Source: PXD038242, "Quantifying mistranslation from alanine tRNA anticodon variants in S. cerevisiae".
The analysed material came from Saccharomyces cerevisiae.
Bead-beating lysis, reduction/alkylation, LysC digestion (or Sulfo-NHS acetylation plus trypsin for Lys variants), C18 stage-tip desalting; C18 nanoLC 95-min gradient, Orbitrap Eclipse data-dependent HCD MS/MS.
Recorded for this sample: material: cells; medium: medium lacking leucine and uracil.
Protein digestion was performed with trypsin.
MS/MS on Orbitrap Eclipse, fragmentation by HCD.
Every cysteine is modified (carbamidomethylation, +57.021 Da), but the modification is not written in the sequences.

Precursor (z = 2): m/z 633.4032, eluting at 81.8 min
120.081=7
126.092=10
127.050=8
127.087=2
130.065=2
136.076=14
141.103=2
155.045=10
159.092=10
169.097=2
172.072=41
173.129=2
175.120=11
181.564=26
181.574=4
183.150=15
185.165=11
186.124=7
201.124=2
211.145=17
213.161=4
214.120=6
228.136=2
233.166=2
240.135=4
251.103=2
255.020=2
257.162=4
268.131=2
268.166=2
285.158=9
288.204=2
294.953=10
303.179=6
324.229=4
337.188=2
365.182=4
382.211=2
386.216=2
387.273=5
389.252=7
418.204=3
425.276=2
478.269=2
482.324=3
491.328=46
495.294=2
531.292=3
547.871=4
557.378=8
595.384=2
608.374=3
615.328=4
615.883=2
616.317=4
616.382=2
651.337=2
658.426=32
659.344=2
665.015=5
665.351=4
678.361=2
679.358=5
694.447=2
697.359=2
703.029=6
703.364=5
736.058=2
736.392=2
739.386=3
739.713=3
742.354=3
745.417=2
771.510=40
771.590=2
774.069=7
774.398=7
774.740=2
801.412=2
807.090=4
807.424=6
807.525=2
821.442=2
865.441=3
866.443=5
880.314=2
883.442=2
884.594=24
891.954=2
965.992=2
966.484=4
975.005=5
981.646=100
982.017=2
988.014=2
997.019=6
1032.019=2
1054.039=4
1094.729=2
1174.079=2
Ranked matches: {"GNLPLLTK[Acetyl]VLR": "99%"}
Molecular formula: C58H104N16O15 | Share of listed intensity explained: 61% | Species: Saccharomyces cerevisiae | Measured neutral mass: 1264.792 Da
Assignments:
  126.092 imm(K(ac)-17)
  155.045 b2-17
  172.072 b2
  175.120 y1
  183.150 internal-LP-28
  185.165 internal-VL-28
  211.145 internal-LP
  213.161 internal-VL
  228.136 internal-NL
  257.162 a3
  268.131 b3-17
  285.158 b3
  288.204 y2
  324.229 internal-LPL
  365.182 b4-17
  382.211 b4
  387.273 y3
  425.276 internal-PLLT
  478.269 b5-17
  482.324 y8-18^2+
  491.328 y8^2+
  495.294 b5
  547.871 y9^2+
  557.378 y4
  595.384 internal-PLLTK[Acetyl]
  608.374 b6
  658.426 y5
  771.510 y6
  884.594 y7
  981.646 y8
  1094.729 y9